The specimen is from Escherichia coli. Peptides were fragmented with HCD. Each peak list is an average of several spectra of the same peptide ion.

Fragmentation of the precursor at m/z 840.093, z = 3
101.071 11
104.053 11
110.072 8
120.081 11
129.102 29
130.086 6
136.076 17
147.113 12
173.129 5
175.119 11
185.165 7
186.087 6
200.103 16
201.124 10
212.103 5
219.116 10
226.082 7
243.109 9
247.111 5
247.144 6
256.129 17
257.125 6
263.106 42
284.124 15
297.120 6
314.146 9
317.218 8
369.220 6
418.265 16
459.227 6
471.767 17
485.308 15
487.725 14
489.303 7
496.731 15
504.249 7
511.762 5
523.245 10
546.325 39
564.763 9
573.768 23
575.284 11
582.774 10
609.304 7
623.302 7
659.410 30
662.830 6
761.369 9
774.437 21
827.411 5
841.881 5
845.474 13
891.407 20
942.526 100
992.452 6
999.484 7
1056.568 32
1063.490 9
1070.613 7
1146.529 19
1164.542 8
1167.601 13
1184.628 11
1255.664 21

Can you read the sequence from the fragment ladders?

Neutral precursor mass: 2517.257 Da, from m/z 840.093 at charge 3+.

Series: y; read from: C-terminus; start: water plus a proton (19.018):
y1 147.113: +128.095 = K
y3 317.218: +170.105 = a gap that fits A + V, or G + L/I (order open)
y4 418.265: +101.047 = T
y5 489.303: +71.038 = A
y6 546.325: +57.022 = G
y7 659.410: +113.085 = L/I
y8 774.437: +115.027 = D
y9 845.474: +71.037 = A
y10 942.526: +97.052 = P
y11 1056.568: +114.042 = N
y12 1184.628: +128.060 = Q
y13 1255.664: +71.036 = A
Gap from the last y ion to MH+: 1262.60 = a stretch of undetermined residues

Stepping through the b ions from the N-terminus, beginning from a proton (1.007):
b(n) 504.249: +503.242 = a stretch of undetermined residues
b(n) 575.284: +71.035 = A
b(n) 891.407: +316.123 = a stretch of undetermined residues
b(n) 992.452: +101.045 = T
b(n) 1063.490: +71.038 = A
b(n) 1164.542: +101.052 = T

From b 1164.542, y 1255.664 and the neutral mass: 99.07 = V

Together the steps give [503.242]A[316.123]TATVAQNPADLGAT[170.105]K, with each open stretch written as its mass. Mass does not tell L from I, so L stands for either.

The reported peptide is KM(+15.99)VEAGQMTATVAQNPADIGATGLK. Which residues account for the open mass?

503.242 Da is KM(+15.99)VE, whose residues add up to 503.241.
316.123 Da is GQM, whose residues add up to 316.121.
170.105 Da is GL, whose residues add up to 170.106.
Its calculated mass is 2517.257 Da, and the precursor gives 2517.257.

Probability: 95%
Annotation:
942.526	y_10
546.325	y_6
1056.568	y_11
659.410	y_7
129.102	y_1-H2O
573.768	b_11-H2O²⁺
774.437	y_8
1255.664	y_13
891.407	b_8
1146.529	b_11-H2O
471.767	y_10²⁺
200.103	internal AQ
418.265	y_4
284.124	internal PAD
496.731	b_9²⁺
487.725	b_9-H2O²⁺
1167.601	y_12-NH3
845.474	y_9
147.113	y_1
104.053	immonium M
575.284	b_5
1184.628	y_12
101.071	immonium Q
201.124	y_4-NH3²⁺
523.245	b_10-H2O²⁺
582.774	b_11²⁺
219.116	internal M(+15.99)V-CO
1063.490	b_10
243.109	internal QN
314.146	internal AQN
317.218	y_3
1164.542	b_11
999.484	b_10-CH4SO
489.303	y_5
504.249	b_4
623.302	b_12-H2O²⁺
130.086	y_1-NH3
257.125	internal AGQ
186.087	internal GQ
992.452	b_9
827.411	b_8-CH4SO
247.111	internal M(+15.99)V
212.103	internal NP